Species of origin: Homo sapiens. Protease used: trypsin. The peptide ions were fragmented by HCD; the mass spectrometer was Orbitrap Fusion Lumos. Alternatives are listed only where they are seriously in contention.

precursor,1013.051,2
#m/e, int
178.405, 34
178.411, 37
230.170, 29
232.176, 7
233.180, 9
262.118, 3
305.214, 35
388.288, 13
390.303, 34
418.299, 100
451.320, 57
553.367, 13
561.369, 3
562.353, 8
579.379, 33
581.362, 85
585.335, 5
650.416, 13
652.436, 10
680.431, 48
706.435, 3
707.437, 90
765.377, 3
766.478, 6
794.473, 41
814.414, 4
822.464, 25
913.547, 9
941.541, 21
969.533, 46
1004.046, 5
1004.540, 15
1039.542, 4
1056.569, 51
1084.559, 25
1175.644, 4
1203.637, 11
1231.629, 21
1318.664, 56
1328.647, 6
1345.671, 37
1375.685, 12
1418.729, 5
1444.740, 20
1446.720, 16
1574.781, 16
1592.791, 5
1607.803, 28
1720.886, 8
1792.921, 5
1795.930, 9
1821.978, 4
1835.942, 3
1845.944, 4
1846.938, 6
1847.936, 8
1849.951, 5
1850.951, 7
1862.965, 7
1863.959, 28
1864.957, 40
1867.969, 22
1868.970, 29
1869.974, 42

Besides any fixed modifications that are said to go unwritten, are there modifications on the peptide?
Yes. Present: a TMTpro tag on the N-terminus and a TMTpro tag on K12.

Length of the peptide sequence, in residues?
It has 12 residues.

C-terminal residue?
That is lysine (K).

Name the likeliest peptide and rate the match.
#1 (tmtpro)-LYVNFDFDGAQK(tmtpro) (confident, 99%)

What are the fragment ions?
mz,ion
262.118,internal NF
305.214,tag ion
390.303,a1
418.299,b1
451.320,y1
553.367,a2
561.369,y2-H2O
562.353,y2-NH3
579.379,y2
581.362,b2
650.416,y3
652.436,a3
680.431,b3
707.437,y4
766.478,a4
794.473,b4
822.464,y5
913.547,a5
941.541,b5
969.533,y6
1004.046,p-H2O++
1004.540,p-NH3++
1039.542,b6-NH3
1056.569,b6
1084.559,y7
1175.644,a7
1203.637,b7
1231.629,y8
1318.664,b8
1328.647,y9-NH3
1345.671,y9
1375.685,b9
1418.729,a10
1444.740,y10
1446.720,b10
1574.781,b11
1607.803,y11

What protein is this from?
Eukaryotic translation initiation factor 3 subunit E (EIF3E, P60228), residues 299 to 310.

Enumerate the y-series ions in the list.
y1, y2, y3, y4, y5, y6, y7, y8, y9, y10 and y11.

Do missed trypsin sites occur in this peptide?
There are none.